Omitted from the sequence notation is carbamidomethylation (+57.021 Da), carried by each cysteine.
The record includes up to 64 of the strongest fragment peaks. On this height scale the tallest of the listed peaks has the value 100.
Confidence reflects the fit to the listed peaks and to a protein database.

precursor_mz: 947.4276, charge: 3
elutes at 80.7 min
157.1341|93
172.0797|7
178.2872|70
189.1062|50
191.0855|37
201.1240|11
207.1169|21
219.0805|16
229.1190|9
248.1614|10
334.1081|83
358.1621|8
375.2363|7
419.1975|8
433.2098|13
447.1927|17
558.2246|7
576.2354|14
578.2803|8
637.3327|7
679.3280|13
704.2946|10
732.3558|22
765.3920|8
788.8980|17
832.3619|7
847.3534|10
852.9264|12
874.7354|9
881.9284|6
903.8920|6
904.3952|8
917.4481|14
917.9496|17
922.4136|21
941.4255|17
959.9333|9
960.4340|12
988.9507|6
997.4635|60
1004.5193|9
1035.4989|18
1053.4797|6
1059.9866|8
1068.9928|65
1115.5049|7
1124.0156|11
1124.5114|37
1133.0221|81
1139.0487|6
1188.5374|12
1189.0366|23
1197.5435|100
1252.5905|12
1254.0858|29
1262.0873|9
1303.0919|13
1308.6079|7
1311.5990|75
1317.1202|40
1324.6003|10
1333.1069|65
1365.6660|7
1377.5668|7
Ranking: {"SMDLEQE[Methyl]CEQLREE[Methyl]LNETNSETK": "35%", "SMDLEQE[Methyl]CEQLRE[Methyl]ELNETNSETK": "35%", "SMDLEQE[Methyl]CEQLR[Methyl]EELNETNSETK": "20%"}
Localization is not certain.
Species: Escherichia coli
Peak annotations (first sequence):
1197.5435 → y19++
334.1081 → b3
1133.0221 → y18++
1311.5990 → y21++
1068.9928 → y17++
997.4635 → y16++
189.1062 → y3++
191.0855 → a2
1124.5114 → y18-NH3++
1254.0858 → y20++
1189.0366 → y19-H2O++ isotope
732.3558 → y12++
922.4136 → y8
1035.4989 → y9
447.1927 → b4
917.9496 → y15++ isotope
788.8980 → y13++
941.4255 → precursor-H2O+++
219.0805 → b2
576.2354 → b5
917.4481 → y15++
1303.0919 → y21-NH3++
679.3280 → y6
1188.5374 → y19-H2O++
852.9264 → y14++
960.4340 → b15++ isotope
1124.0156 → y18-H2O++
201.1240 → internal DL-CO
248.1614 → y2
704.2946 → b6
847.3534 → b7
959.9333 → b15++
229.1190 → internal DL
874.7354 → y21+++
578.2803 → y5
904.3952 → y8-H2O
358.1621 → internal DLE
419.1975 → a4
1059.9866 → y17-H2O++
1377.5668 → b11
558.2246 → b5-H2O
988.9507 → y16-NH3++

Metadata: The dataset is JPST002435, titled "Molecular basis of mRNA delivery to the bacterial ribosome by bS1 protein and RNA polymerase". The biological source of the sample is Escherichia coli. Sample details: fraction: peptide SEC fraction 8. The digest was prepared with trypsin. Fragmentation: HCD; instrument: Orbitrap Fusion Lumos.